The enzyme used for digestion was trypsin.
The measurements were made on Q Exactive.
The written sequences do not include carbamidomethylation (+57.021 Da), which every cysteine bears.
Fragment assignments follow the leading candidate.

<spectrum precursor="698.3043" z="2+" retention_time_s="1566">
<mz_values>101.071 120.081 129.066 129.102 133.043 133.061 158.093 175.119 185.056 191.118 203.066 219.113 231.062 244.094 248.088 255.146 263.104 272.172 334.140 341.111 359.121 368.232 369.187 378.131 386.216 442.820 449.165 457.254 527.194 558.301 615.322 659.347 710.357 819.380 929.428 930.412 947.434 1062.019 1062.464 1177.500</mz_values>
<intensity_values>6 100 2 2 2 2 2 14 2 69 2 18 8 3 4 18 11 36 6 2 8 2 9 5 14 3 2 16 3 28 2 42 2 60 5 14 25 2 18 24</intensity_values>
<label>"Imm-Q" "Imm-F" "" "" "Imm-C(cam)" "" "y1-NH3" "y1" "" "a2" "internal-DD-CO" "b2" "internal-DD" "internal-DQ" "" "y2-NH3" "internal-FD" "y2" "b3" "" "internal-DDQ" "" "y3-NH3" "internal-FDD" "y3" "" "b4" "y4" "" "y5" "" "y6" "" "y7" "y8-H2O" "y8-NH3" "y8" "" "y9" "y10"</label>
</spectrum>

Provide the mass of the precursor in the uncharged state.
Mass (neutral) 1394.594 Da, computed as (m/z − 1.00728) × 2.

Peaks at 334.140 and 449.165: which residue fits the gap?
Observed difference: 115.025. Matching residue: aspartate (D). Residue mass: 115.027.

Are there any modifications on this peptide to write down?
No, there is none to report.

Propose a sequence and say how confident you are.
AFDDQCTTANPR
Chance of being right: 0.99
Also possible: none found

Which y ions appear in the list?
y1, y2, y3, y4, y5, y6, y7, y8, y9 and y10.

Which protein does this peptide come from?
Aldehyde-alcohol dehydrogenase (adhE, A0A0B7H3C5, Treponema phagedenis), residues 831 to 842.

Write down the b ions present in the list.
b2, b3 and b4.

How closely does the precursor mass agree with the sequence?
Referenced to the computed m/z of 698.3015, the error is +4.0 ppm.